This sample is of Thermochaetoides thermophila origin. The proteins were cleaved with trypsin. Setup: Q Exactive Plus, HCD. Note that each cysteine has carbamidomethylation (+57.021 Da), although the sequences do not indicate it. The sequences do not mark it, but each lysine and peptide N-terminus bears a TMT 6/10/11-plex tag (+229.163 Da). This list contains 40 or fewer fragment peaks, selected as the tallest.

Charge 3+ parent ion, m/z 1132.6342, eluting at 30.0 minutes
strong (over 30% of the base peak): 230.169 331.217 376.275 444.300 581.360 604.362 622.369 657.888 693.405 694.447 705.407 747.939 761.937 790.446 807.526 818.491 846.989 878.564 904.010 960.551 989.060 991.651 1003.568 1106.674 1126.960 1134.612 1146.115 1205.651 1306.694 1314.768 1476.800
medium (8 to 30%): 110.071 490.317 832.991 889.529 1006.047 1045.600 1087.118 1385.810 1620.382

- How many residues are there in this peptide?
  Peptide length = 28 residues.

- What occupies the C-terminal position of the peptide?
  Lysine (K)

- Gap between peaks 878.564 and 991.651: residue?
  Gap of 113.087 observed, consistent with residue mass 113.084 for leucine or isoleucine (L/I).

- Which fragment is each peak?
  immonium H (110.07), cleaved tag (230.17), b1 (331.22), y1 (376.28), b2 (444.30), y2 (490.32), b3 (581.36), y3 (604.36), b9^2+ (622.37), b10^2+ (657.89), b11^2+ (693.41), b4 (694.45), y4 (705.41), b12^2+ (761.94), b13^2+ (790.45), b5 (807.53), y5 (818.49), b14^2+ (846.99), b6 (878.56), y6 (889.53), b15^2+ (904.01), b16^2+ (960.55), b17^2+ (989.06), b7 (991.65), y7 (1003.57), y17^2+ (1006.05), b18^2+ (1045.60), b19-H2O^2+ (1087.12), b8 (1106.67), parent-NH3^3+ (1126.96), y8 (1134.61), y9 (1205.65), y10 (1306.69), b10 (1314.77), b11 (1385.81), y12 (1476.80)

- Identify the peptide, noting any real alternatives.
  1) TIHILAIDHAAHGLNIGLTAMNALTNNK 0.99

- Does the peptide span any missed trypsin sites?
  None were missed.